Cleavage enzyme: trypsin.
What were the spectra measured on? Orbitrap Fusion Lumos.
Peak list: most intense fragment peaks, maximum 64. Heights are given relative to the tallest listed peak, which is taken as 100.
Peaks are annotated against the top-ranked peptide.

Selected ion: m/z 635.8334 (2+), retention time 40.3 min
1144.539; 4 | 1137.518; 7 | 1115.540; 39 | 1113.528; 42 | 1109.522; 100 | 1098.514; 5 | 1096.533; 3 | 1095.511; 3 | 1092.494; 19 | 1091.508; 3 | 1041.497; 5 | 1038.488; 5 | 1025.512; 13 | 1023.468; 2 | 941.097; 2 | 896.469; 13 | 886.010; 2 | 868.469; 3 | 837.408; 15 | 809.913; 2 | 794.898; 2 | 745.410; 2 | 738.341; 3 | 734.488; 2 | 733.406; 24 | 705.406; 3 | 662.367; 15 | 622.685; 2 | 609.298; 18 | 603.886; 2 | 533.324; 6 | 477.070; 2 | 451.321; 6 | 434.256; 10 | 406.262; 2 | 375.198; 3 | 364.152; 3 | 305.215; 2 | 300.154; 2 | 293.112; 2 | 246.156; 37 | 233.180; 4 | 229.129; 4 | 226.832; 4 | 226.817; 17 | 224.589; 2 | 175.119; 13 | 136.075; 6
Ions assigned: 136.08 = Y immonium; 175.12 = y(1); 229.13 = y(2)-17; 246.16 = y(2); 300.15 = internal VEA; 305.22 = tag ion; 364.15 = internal EAY; 375.20 = y(3); 406.26 = a(1); 434.26 = b(1); 533.32 = b(2); 609.30 = y(5); 662.37 = b(3); 705.41 = a(4); 733.41 = b(4); 738.34 = y(6); 837.41 = y(7); 868.47 = a(5); 896.47 = b(5); 1025.51 = b(6)
Sequences that fit:
- (+304.21)-EVEAYEAR, 99%
Matched intensity: 40%
Measured neutral mass: 1269.652 Da
Order not fixed by the main ion series: none